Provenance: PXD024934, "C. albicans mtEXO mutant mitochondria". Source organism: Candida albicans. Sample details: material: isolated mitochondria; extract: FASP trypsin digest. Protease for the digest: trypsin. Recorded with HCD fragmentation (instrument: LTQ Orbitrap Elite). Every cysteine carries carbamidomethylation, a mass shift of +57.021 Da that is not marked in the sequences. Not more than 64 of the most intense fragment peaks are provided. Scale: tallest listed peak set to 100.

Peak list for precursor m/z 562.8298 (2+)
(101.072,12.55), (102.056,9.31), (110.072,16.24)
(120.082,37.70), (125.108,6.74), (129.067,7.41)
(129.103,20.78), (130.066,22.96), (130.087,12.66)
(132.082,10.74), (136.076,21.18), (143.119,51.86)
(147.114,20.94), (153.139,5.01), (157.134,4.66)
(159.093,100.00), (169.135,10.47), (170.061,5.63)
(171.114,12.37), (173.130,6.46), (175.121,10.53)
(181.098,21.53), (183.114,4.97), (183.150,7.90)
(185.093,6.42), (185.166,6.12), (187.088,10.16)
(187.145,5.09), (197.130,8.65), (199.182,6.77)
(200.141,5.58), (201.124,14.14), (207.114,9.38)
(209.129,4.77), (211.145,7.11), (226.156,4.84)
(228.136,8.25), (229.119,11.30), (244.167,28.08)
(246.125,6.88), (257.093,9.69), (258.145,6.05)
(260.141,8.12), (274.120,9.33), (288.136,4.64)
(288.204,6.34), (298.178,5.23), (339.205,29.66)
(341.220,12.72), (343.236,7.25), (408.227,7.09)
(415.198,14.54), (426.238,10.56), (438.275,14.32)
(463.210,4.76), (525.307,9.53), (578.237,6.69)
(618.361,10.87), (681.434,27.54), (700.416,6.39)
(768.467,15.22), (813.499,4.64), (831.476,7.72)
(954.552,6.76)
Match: GIWSPLQVPK
Probability: 99%
PTMs: none | Calculated monoisotopic mass: 1123.6390 Da | Precursor mass error: +5.4 ppm | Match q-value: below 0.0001 | Source protein: Large ribosomal subunit protein mL43 (MRPL51, Q5A3J1) | Organism: Candida albicans
Labelled peaks: y1 (147.114), y2 (244.167), y3 (343.236), y6 (681.434), y6²⁺ (341.220), y7 (768.467), y8 (954.552), b2 (171.114), y1-H2O (129.103), y1-NH3 (130.087), y2-H2O (226.156), a2 (143.119), int SPL (298.178), int PLQ (339.205), int SPLQ (426.238), int PLQV (438.275), imm. Q (101.072), imm. W (159.093)